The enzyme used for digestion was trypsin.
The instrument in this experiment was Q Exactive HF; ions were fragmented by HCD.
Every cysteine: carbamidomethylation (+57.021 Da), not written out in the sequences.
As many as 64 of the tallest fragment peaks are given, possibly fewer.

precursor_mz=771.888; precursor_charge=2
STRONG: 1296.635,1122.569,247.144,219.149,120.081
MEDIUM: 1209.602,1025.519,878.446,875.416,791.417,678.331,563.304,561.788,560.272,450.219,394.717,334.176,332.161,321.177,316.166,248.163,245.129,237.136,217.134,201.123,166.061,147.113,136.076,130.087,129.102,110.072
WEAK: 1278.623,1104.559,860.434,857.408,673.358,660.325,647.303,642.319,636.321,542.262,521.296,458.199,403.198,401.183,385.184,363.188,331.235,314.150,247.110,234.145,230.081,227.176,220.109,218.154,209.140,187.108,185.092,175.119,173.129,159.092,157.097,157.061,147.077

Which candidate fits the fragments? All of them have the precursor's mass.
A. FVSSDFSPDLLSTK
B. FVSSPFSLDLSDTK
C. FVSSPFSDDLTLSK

The answer is B, FVSSPFSLDLSDTK.

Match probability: 0.99
Fragment ions:
F immonium: 120.08
y1-H2O+: 129.10
y1-NH3+: 130.09
y1+: 147.11
internal SP-CO: 157.10
internal SL-CO: 173.13
internal SP: 185.09
internal VS: 187.11
internal SL: 201.12
internal PF-CO: 217.13
a2+: 219.15
internal PF: 245.13
b2+: 247.14
y2+: 248.16
internal SPF-H2O: 314.15
b3-H2O+: 316.17
internal SPF: 332.16
b3+: 334.18
y3+: 363.19
b4-H2O+: 403.20
y4+: 450.22
internal PFSLD: 560.27
y10++: 561.79
y5+: 563.30
y6-H2O+: 660.33
internal PFSLDL: 673.36
y6+: 678.33
y7+: 791.42
y8-H2O+: 860.43
y8+: 878.45
y9+: 1025.52
y10-H2O+: 1104.56
y10+: 1122.57
y11+: 1209.60
y12-H2O+: 1278.62
y12+: 1296.64